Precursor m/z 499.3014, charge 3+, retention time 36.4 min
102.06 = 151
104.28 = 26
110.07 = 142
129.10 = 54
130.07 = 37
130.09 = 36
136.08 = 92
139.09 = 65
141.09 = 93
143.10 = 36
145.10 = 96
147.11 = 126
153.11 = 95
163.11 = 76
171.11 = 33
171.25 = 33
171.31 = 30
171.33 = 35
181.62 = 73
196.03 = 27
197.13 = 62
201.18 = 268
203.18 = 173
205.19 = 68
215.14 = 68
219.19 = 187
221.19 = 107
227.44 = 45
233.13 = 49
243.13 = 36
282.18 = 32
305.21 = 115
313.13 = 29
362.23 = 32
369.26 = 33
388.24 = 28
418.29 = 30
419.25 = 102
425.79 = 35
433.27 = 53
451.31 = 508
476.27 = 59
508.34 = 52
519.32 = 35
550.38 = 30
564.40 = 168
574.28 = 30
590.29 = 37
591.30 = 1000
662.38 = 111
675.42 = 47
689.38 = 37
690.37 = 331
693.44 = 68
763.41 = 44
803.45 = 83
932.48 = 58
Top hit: (itraq8)-NGDVIELK(itraq8)
Conf.: 99%
Also possible: none
Mods: an iTRAQ 8-plex tag on the N-terminus and an iTRAQ 8-plex tag on K8
Elemental formula: C52[13C]14H114N16[15N]2O20
Matched intensity: 49%
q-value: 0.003
Observed mass: 1494.882 Da
Peak labels: 102.06: Imm-E | 305.21: whole tag | 419.25: b1 | 451.31: y1 | 476.27: b2 | 564.40: y2 | 574.28: b3-NH3 | 591.30: b3 | 675.42: y3-H2O | 690.37: b4 | 693.44: y3 | 803.45: b5 | 932.48: b6

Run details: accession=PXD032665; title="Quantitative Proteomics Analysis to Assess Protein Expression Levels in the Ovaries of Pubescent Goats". The sample derives from Capra hircus. The sample: strain: Anhui white goat; material: ovary; itraq mix: prepubertal and pubertal ovaries. The peptides come from proteins digested with trypsin. The spectra were recorded on Q Exactive HF.